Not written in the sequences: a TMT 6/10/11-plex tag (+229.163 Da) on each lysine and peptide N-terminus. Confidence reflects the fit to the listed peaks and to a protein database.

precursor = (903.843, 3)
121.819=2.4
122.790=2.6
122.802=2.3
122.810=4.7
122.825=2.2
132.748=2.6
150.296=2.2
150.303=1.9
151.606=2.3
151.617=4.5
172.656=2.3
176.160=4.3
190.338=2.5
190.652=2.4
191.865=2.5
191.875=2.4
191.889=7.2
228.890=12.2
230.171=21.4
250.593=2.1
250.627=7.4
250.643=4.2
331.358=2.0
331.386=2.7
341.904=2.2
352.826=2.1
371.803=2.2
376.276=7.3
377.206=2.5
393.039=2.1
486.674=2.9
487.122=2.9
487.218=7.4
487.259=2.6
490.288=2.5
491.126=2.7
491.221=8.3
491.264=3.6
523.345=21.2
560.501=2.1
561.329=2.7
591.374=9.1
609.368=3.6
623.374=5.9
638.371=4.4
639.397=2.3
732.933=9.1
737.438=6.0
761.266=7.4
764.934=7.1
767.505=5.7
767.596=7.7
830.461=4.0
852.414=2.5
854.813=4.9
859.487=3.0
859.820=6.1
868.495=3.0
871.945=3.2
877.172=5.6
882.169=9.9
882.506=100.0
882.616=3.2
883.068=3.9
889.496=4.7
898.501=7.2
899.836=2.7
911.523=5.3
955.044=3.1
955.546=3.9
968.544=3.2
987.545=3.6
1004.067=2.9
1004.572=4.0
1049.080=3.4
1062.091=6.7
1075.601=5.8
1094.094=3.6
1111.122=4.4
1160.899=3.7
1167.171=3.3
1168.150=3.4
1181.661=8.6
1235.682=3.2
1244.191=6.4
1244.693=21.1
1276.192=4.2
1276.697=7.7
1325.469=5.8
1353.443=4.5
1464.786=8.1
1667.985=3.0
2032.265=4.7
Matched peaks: cleaved tag = 230.171, y1 = 376.276, b1 = 377.206, b2 = 490.288, y2 = 523.345, b3 = 561.329, b8^2 = 623.374, y3 = 638.371, y4 = 737.438, b11^2 = 764.934, parent-64^3 = 882.506, y12^2 = 911.523, y13^2 = 968.544, y14^2 = 1004.067, y14^2 isotope = 1004.572, b17^2 = 1094.094, y18^2 = 1167.171, y8 = 1181.661, y11 = 1464.786
Rank 1: M[Oxidation]LAAAANKPADETTIVDFK
Certainty: firm
Close rivals: -
Molecular formula: C112[13C]12H204N25[15N]3O36S
Calculated mass: 2708.5027 Da
Matched intensity: 40%
Backbone bonds with an ion: 12 of 18
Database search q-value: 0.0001
Source protein: Tagatose 1,6-diphosphate aldolase (lacD, A0AAP8LVI2)
Protein positions: 37-55
Organism: Lacticaseibacillus rhamnosus
Order taken from the database: P9-D11, E12-I15

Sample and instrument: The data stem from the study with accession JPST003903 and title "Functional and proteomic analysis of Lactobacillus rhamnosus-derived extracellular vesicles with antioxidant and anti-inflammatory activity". In terms of species, the sample is from Lacticaseibacillus rhamnosus. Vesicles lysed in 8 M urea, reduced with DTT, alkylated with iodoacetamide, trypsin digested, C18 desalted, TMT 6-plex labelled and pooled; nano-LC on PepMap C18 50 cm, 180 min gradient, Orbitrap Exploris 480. The sample: strain: BS-Pro-8 (KCTC 15876BP); material: bacterial vesicles (extracellular vesicles and cell-derived vesicles, pooled); method: TMT 6-plex, nano-LC C18, Orbitrap Exploris 480; tmt channels: extracellular vesicles and cell-derived vesicles. Protease: trypsin. Tandem mass spectra were obtained by HCD.